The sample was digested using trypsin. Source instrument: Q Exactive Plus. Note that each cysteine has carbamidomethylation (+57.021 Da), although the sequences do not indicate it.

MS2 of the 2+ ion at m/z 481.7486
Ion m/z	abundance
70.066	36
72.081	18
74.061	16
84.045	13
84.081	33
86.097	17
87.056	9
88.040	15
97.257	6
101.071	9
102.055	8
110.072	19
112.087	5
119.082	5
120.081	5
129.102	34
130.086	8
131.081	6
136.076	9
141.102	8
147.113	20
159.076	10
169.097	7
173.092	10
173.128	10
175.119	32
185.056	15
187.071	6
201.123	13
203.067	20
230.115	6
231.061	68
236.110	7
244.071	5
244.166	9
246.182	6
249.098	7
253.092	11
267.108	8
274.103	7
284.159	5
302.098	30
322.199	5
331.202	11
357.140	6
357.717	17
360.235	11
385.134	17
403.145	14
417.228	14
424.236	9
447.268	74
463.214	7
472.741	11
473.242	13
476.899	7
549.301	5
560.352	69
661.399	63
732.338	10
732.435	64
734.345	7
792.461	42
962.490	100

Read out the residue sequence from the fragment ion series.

With m/z 481.7486 and charge 2+, the precursor has a neutral mass of 961.483 Da.

y series, read from the C-terminus, beginning at water plus a proton (19.018):
y1 175.119: +156.101 = R
y3 360.235: +185.116 = possibly G + K (order not shown)
y4 447.268: +87.033 = S
y5 560.352: +113.084 = L/I
y6 661.399: +101.047 = T
y7 732.435: +71.036 = A
Gap between the last y ion and the whole peptide (MH+): 230.05 = maybe D + D

b series | from N-terminus | start H+ (1.007):
b2 231.061: +230.054 = maybe D + D
b3 302.098: +71.037 = A
b4 403.145: +101.047 = T

These steps get as far as [230.054 Da]ATLS[185.116 Da]R, leaving the gaps open. I and L are not distinguished.

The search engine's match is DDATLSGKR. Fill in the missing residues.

DD accounts for the 230.054 gap (calc. 230.054).
GK accounts for the 185.116 gap (calc. 185.116).
The whole peptide comes to 961.483 Da, against 961.483 measured.

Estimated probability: 99%
Identified fragments:
- T immonium, 74.061
- K-NH3 immonium, 84.081
- L/I immonium, 86.097
- a1, 88.040
- R-NH3 immonium, 112.087
- internal-DA-CO, 159.076
- internal-AT, 173.092
- internal-LS-CO, 173.128
- y1, 175.119
- internal-DA, 187.071
- internal-LS, 201.123
- a2, 203.067
- b2, 231.061
- a3, 274.103
- b3, 302.098
- y6-H2O^2, 322.199
- y6^2, 331.202
- y7-H2O^2, 357.717
- y3, 360.235
- b4-H2O, 385.134
- b4, 403.145
- y8^2, 424.236
- y4, 447.268
- p-H2O^2, 472.741
- y5, 560.352
- y6, 661.399
- y7, 732.435
- p, 962.490